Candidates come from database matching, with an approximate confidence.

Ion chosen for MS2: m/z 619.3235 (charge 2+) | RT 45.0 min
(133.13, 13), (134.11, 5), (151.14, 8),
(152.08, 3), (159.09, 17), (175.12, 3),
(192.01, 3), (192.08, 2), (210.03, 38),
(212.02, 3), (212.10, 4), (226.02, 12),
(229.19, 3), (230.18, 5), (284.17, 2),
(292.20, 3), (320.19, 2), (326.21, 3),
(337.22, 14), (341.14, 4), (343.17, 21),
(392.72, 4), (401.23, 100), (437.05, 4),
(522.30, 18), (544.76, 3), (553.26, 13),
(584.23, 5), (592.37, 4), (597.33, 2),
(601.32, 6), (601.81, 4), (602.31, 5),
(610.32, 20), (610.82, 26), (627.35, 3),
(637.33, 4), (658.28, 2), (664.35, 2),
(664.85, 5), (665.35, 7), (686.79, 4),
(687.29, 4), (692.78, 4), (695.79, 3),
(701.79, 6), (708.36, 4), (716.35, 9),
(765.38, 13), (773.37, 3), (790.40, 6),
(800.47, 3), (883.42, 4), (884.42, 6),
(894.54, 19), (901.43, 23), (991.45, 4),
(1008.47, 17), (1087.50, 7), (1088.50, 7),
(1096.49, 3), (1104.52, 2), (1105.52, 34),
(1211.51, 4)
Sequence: K(+4.03)PNEGADGQWK(+4.03)
P(correct): 99%
Molecular formula: C53H72[2H]8N16O18; Precursor error: -1.1 ppm; Explained intensity: 50%; Precursor neutral mass: 1236.632 Da
Identified fragments:
y1-H2O: 133.13
y1-NH3: 134.11
y1: 151.14
immonium W: 159.09
internal-PN: 212.10
b2: 230.18
y2-NH3: 320.19
b3-H2O: 326.21
y2: 337.22
internal-PNE: 341.14
y4: 522.30
y10++: 553.26
internal-PNEGAD: 584.23
b6: 601.32
precursor-H2O++: 610.32
precursor-NH3++: 610.82
y5: 637.33
y6: 708.36
b7: 716.35
y7: 765.38
b8: 773.37
b9-H2O: 883.42
b9-NH3: 884.42
b9: 901.43
y9-NH3: 991.45
y9: 1008.47
b10: 1087.50
y10-NH3: 1088.50
y10: 1105.52

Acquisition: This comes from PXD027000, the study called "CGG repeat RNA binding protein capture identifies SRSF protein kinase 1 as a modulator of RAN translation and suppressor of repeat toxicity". The sample was obtained from Homo sapiens. Experimental condition: strain: HEK293T; material: cells; extract: FLAG pull-down of PP7-tagged RNA. Proteolytic enzyme: trypsin. Instrument: Orbitrap Fusion, HCD.